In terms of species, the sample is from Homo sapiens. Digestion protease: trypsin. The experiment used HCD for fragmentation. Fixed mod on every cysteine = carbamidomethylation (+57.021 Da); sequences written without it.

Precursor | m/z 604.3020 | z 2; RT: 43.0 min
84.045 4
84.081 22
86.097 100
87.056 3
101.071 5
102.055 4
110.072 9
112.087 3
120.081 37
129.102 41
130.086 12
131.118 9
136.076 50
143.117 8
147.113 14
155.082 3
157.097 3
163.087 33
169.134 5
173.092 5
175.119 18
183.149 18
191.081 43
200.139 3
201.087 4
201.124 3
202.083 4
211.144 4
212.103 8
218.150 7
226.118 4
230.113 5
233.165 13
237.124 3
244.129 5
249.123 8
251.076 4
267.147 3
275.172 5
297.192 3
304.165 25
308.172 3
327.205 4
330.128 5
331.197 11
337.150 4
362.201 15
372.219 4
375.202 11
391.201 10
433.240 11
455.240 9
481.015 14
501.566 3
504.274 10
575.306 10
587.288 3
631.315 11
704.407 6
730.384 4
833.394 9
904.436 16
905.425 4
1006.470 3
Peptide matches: {"(carb)-FIAEEAAASGAK": "99%"}
Formula: C52H82N14O19; Precursor error: +1.1 ppm; Intensity explained: 63%; Cleavages seen: 10 of 11; Protein: Inositol monophosphatase 2 (IMPA2, O14732); Taxon: Homo sapiens; Order not fixed by the main ion series: none
Fragment matches:
147.113 y1
218.150 y2
275.172 y3
362.201 y4
433.240 y5
504.274 y6
575.306 y7
833.394 y9
904.436 y10
191.081 b1
304.165 b2
375.202 b3
129.102 y1-H2O
130.086 y1-NH3
200.139 y2-H2O
201.124 y2-NH3
244.129 y6-NH3²⁺
163.087 a1
173.092 int. AE-CO
201.087 int. AE
212.103 int. AAS-H2O
230.113 int. AAS
330.128 int. AEE
84.045 Imm-E-H2O
84.081 Imm-K-NH3
86.097 Imm-L/I
102.055 Imm-E
120.081 Imm-F